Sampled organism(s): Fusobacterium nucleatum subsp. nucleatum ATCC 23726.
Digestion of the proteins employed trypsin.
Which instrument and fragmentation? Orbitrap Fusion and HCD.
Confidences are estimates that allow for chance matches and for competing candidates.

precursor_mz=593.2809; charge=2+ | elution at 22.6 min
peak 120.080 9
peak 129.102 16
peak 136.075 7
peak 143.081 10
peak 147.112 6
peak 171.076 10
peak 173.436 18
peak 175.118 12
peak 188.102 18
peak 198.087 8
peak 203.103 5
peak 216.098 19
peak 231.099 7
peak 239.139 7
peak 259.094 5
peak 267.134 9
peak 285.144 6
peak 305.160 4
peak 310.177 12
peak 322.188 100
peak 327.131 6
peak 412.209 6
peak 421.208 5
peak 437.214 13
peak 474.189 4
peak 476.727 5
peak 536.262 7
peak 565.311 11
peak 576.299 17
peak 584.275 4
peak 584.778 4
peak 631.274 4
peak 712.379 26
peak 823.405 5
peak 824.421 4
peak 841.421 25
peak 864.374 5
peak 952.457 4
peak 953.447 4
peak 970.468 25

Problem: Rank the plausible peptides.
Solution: NTEEFKDFR
P(correct): 99%
Close rivals: none in contention

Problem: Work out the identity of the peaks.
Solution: {"120.080": "imm F", "175.118": "y1+", "188.102": "a2+", "198.087": "b2-H2O+", "203.103": "TE-CO internal", "216.098": "b2+", "231.099": "TE internal", "259.094": "EE internal", "305.160": "y2-NH3+", "322.188": "y2+", "327.131": "b3-H2O+", "412.209": "y6-H2O++", "421.208": "y6++", "437.214": "y3+", "474.189": "b4+", "476.727": "y7-H2O++", "536.262": "y8++", "565.311": "y4+", "584.275": "prec-H2O++", "584.778": "prec-H2O++ isotope", "712.379": "y5+", "823.405": "y6-H2O+", "841.421": "y6+", "864.374": "b7+", "952.457": "y7-H2O+", "953.447": "y7-NH3+", "970.468": "y7+"}

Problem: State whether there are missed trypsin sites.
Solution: 1, namely after K6.

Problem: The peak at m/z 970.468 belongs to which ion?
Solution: At m/z 970.468: y7+, corresponding to the last 7 residues (EEFKDFR), charge 1+.